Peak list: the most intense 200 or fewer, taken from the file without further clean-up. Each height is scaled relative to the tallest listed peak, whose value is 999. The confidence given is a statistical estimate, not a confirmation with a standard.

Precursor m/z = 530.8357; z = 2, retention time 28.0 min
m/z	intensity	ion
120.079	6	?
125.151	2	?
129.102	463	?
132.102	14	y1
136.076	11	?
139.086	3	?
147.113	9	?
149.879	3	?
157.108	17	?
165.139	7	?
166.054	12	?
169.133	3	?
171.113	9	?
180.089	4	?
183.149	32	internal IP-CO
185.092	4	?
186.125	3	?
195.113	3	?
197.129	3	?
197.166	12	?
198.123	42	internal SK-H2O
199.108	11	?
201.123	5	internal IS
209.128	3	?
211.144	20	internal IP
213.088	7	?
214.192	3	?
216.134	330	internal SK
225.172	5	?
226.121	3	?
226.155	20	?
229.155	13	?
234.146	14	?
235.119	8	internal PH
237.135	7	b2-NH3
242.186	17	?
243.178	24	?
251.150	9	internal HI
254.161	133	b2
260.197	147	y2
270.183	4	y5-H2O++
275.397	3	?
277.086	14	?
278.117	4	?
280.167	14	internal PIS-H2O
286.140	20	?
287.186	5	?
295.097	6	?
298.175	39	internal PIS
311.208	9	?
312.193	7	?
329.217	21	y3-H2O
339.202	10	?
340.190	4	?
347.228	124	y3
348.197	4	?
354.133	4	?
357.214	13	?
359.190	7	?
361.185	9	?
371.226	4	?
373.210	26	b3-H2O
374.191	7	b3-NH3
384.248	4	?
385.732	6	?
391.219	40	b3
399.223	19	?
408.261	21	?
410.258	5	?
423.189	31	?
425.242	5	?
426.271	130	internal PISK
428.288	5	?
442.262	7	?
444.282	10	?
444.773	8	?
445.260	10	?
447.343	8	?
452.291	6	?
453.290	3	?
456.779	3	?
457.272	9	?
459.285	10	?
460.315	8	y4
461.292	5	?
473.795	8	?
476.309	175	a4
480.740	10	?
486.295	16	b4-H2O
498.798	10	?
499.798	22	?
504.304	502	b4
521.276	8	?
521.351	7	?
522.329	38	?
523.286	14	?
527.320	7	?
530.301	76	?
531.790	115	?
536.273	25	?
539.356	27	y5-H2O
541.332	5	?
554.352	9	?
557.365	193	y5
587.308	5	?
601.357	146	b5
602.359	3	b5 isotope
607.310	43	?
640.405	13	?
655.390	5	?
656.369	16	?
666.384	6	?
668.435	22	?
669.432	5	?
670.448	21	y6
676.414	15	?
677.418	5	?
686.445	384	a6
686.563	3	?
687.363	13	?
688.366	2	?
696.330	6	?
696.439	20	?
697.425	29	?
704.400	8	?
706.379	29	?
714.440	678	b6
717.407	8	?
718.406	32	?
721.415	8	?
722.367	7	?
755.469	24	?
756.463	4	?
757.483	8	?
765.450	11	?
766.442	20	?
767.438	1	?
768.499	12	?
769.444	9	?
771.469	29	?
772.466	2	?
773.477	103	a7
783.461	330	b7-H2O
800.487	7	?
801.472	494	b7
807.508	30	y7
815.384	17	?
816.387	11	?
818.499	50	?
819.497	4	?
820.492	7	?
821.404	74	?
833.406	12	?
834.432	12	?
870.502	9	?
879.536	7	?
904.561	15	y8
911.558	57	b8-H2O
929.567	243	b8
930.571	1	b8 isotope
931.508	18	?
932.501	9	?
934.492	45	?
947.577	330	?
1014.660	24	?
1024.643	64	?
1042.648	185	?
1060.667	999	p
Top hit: RPHIPISKL (99%)
Modified residues: none
Chemical formula: C49H85N15O11
Monoisotopic mass: 1059.6553 Da
Precursor error: +1.5 ppm
Cleavages seen: 8 of 8
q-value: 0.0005
Order not fixed by the main ion series: none
Probably co-isolated: KLDVALKEM[Oxidation]/2 at m/z 531.80, with y1 166.054, b2 242.186, y2 295.097, b3 357.214, y3 423.189, b5 527.320, y4 536.273, y5 607.310, b6 640.405, y6 706.379, b7 768.499, y7 821.404, y8 934.492

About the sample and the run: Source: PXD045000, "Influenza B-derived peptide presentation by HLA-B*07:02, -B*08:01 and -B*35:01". The sample comes from Homo sapiens. Conditions of this sample: strain: C1R.B*07:02; material: B-lymphoblastoid cells; genotype: transfected with HLA-B*07:02; treatment: uninfected; extract: HLA class I peptides immunopurified with W6/32 antibody; fraction: pool 7. Measurement was carried out with no protease digestion. Data were collected on Q Exactive.